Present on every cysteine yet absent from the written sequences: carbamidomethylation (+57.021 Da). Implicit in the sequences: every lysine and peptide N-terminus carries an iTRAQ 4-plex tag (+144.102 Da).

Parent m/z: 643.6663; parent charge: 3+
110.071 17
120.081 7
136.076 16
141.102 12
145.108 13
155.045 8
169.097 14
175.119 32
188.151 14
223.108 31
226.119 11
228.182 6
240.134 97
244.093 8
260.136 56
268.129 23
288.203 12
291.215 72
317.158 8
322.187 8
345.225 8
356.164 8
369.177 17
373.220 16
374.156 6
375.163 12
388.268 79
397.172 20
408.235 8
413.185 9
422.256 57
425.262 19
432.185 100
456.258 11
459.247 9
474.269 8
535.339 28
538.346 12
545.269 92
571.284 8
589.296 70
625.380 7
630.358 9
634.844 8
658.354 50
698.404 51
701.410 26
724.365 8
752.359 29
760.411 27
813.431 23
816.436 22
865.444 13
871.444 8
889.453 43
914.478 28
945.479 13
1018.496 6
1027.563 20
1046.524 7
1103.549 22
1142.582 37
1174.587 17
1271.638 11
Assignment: GDDLLPAGTEDYIHIR
Confidence: very strong
Runners-up: n/a
PTMs: only the fixed ones
Molecular formula: C82[13C]3H133N22[15N]O28
Calculated monoisotopic mass: 1927.9761 Da
Error: +0.5 ppm
Share of listed intensity explained: 33%
Bond coverage: 14 of 15
Observed mass: 1927.977 Da
Residues the ladder does not order: G1-D2
Matched peaks: 432.185 (b3); 545.269 (b4); 658.354 (b5); 175.119 (y1); 701.410 (y5); 1103.549 (y9); 816.436 (y6); 425.262 (y3); 110.071 (immonium H); 1174.587 (y10); 136.076 (immonium Y); 145.108 (intact tag); 945.479 (y7); 538.346 (y4); 288.203 (y2); 1271.638 (y11); 226.119 (int(PAG)); 630.358 (a5); 317.158 (b2); 408.235 (y3-NH3); 1046.524 (y8)

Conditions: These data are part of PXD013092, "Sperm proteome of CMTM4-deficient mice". The material is from Mus musculus. Recorded for this sample: material: sperm; itraq mix: Cmtm4 knockout and wild type. Digestion was done with trypsin. Instrument used: Q Exactive.